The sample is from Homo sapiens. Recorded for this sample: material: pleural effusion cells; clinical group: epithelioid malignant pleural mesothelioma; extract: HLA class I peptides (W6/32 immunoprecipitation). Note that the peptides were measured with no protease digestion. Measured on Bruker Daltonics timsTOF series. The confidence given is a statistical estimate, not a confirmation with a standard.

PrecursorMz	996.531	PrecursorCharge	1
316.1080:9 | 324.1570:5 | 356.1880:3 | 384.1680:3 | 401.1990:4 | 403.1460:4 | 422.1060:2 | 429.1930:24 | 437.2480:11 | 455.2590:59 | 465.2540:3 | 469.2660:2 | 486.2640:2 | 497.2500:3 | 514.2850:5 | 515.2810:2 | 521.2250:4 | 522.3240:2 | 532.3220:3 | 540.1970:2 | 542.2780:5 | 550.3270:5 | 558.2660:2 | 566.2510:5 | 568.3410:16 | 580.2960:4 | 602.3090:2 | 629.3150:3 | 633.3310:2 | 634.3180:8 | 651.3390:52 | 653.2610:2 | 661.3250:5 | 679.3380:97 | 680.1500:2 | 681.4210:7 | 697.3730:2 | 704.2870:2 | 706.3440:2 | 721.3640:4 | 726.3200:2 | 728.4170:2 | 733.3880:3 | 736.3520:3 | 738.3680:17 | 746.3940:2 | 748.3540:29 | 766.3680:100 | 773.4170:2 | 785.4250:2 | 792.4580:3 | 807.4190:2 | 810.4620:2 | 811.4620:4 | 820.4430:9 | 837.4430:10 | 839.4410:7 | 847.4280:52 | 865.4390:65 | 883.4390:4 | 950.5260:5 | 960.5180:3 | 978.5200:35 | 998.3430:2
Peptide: GEELLHSVL (prob. 0.99)
Formula: C44H73N11O15
Calculated mass: 995.5288 Da
Organism: Homo sapiens
Order not shown by the fragments: G1-E2
Fragment assignments: b7 = 766.3680, b6 = 679.3380, b8 = 865.4390, y4 = 455.2590, b8-H2O = 847.4280, a6 = 651.3390, prec-H2O = 978.5200, b7-H2O = 748.3540, b4 = 429.1930, a7 = 738.3680, y5 = 568.3410, y4-H2O = 437.2480, a8 = 837.4430, b3 = 316.1080, y6 = 681.4210, b6-H2O = 661.3250, y5-H2O = 550.3270, b5 = 542.2780, a5 = 514.2850, a4 = 401.1990, y7-H2O = 792.4580, y7 = 810.4620, a5 isotope = 515.2810